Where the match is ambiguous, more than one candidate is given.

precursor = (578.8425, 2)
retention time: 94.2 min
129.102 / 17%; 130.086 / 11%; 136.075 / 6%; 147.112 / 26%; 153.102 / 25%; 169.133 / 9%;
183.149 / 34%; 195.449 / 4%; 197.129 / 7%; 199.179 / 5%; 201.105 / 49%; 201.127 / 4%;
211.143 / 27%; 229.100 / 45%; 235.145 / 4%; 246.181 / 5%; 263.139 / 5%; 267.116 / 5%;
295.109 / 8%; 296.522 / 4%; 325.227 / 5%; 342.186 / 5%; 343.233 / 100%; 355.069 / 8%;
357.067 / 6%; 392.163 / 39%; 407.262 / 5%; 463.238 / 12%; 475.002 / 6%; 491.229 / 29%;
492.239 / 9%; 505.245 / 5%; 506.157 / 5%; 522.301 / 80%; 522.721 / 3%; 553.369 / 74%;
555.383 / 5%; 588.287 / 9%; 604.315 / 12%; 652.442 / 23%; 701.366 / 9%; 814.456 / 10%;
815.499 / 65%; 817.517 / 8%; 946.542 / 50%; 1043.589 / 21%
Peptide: IPMYVPIPVK
How sure: 99%
Mods: none; Chemical formula: C57H93N11O12S; Bonds covered: 9 of 9; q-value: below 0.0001; Neutral mass: 1155.670 Da; Order taken from the database: none
Matched peaks:
129.102  y1-H2O
130.086  y1-NH3
136.075  imm(Y)
147.112  y1
169.133  VP-CO internal
183.149  a2
197.129  VP internal
201.105  PM-CO internal
211.143  b2
229.100  PM internal
235.145  YV-CO internal
246.181  y2
263.139  YV internal
267.116  MY-CO internal
295.109  MY internal
342.186  b3
343.233  y3
392.163  PMY internal
407.262  VPIP internal
491.229  PMYV internal
505.245  b4
522.301  y9++
553.369  y5
588.287  PMYVP internal
604.315  b5
652.442  y6
701.366  b6
814.456  b7
815.499  y7
946.542  y8
1043.589  y9

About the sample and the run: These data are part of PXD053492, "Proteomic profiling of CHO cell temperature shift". The sample was obtained from Cricetulus griseus. Proteins were subjected to digestion with trypsin. Precursors were fragmented using HCD; instrument: Orbitrap Eclipse.